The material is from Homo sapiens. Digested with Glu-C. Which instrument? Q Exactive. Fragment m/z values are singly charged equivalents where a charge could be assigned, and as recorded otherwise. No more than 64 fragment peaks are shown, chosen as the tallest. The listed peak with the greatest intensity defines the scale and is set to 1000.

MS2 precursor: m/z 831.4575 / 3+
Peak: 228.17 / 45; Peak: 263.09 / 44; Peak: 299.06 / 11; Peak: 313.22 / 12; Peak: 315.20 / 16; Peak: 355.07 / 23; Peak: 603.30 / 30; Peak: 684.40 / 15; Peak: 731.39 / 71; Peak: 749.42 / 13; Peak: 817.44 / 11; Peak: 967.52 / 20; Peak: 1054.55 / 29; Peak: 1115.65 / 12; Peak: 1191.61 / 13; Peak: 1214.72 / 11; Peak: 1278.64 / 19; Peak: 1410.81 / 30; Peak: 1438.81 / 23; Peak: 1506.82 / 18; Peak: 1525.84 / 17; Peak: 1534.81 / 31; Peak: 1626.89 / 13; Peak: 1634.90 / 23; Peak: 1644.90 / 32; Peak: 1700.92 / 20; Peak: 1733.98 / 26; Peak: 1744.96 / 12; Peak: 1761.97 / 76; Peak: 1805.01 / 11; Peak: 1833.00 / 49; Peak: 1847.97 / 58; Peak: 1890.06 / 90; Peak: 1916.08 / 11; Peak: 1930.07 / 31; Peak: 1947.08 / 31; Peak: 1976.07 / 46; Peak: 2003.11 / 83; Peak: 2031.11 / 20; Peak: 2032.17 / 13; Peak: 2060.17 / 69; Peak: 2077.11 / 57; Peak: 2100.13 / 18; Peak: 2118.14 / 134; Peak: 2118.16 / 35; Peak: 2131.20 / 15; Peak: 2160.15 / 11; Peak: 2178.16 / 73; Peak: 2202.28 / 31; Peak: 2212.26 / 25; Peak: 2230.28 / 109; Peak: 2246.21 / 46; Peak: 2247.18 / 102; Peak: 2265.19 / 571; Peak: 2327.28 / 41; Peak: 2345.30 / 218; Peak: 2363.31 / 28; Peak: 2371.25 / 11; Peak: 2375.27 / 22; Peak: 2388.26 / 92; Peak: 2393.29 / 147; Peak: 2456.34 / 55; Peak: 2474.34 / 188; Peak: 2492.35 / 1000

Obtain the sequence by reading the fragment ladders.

The precursor m/z of 831.4575 at charge 3+ translates to a neutral mass of 2491.351 Da.

From a start of water plus a proton (19.018), the y ions read from the C-terminal end:
y2 263.09: +244.07 = a gap consistent with D + E, or M(+15.99) + P
y? 603.30: +340.21 = a gap, not read here
y? 731.39: +128.09 = K
y? 967.52: +236.13 = a gap consistent with H + V
y? 1054.55: +87.03 = S
y? 1191.61: +137.06 = H
y? 1278.64: +87.03 = S
y? 1847.97: +569.33 = a gap, not read here
y? 1976.07: +128.10 = K
y? 2077.11: +101.04 = T
y? 2178.16: +101.05 = T
y? 2265.19: +87.03 = S
y? 2393.29: +128.10 = K
Subtract the last y ion from the whole peptide (MH+): 99.07 = V

Starting from a proton (1.007), the b series reads from the N-terminus:
b2 228.17: +227.16 = a gap consistent with K + V
b3 315.20: +87.03 = S
b? 1214.72: +899.52 = a gap, not read here
b? 1438.81: +224.09 = a gap consistent with H + S
b? 1525.84: +87.03 = S
b? 1761.97: +236.13 = a gap consistent with H + V
b? 1890.06: +128.09 = K
b? 1947.08: +57.02 = G
b? 2060.17: +113.09 = L/I
b? 2230.28: +170.11 = a gap consistent with A + V, or G + L/I
b? 2345.30: +115.02 = D
Spacing between the final b ion and MH+ minus water: 129.05 = E

Sequence with mass gaps: VKSTTK<569.33>SHS<236.13>KGL<170.11>DE. Read L as L or I.

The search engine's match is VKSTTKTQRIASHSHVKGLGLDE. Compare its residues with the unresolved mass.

Gap 569.33 -> TQRIA (569.329)
Gap 236.13 -> HV (236.127)
Gap 170.11 -> GL (170.106)
Peptide mass: 2491.351 Da (calculated).

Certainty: 99%
Peak identities: 228.17 b2, 263.09 y2, 315.20 b3, 603.30 y6, 731.39 y7, 967.52 y9, 1054.55 y10, 1115.65 b21++, 1191.61 y11, 1214.72 b11, 1278.64 y12, 1410.81 a13, 1438.81 b13, 1525.84 b14, 1644.90 b15-H2O, 1733.98 a16, 1761.97 b16, 1847.97 y17, 1890.06 b17, 1930.07 b18-NH3, 1947.08 b18, 1976.07 y18, 2032.17 a19, 2060.17 b19, 2077.11 y19, 2160.15 y20-H2O, 2178.16 y20, 2202.28 a21, 2212.26 b21-H2O, 2230.28 b21, 2247.18 y21-H2O, 2265.19 y21, 2327.28 b22-H2O, 2345.30 b22, 2375.27 y22-H2O, 2393.29 y22, 2492.35 p